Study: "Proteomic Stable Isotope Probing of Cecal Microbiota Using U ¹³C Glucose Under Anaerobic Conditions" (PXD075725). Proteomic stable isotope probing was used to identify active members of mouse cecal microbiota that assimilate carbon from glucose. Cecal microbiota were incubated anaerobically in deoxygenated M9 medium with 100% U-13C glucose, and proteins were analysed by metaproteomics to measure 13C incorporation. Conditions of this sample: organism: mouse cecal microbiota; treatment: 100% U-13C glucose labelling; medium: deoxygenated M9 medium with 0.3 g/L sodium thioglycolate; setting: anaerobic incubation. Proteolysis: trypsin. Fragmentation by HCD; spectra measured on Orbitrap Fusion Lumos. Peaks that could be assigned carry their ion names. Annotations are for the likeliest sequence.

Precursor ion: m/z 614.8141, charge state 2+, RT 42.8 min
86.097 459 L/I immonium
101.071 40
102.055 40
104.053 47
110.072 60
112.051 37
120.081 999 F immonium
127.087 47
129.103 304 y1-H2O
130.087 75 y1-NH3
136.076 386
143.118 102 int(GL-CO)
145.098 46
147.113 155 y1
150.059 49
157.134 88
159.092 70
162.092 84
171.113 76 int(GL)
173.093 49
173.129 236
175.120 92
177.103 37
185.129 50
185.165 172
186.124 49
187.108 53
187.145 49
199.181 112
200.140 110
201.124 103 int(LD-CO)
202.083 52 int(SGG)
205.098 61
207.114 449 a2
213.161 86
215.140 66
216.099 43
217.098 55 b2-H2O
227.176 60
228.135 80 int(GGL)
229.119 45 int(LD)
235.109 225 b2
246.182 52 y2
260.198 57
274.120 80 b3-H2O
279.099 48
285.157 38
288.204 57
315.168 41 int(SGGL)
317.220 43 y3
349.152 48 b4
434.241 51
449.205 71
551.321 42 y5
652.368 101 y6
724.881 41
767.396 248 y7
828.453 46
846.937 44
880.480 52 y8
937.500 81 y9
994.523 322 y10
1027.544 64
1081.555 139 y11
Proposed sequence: FSGGLDTSFAVK (prob. 0.99)
Modifications: none
Molecular formula: C56H85N13O18
Calculated mass: 1227.6136 Da
Precursor mass error: +0.1 ppm
Matched intensity: 61%
Cleavages seen: 10 of 11
Precursor neutral mass: 1227.614 Da
Specificity: one end was not made by the enzyme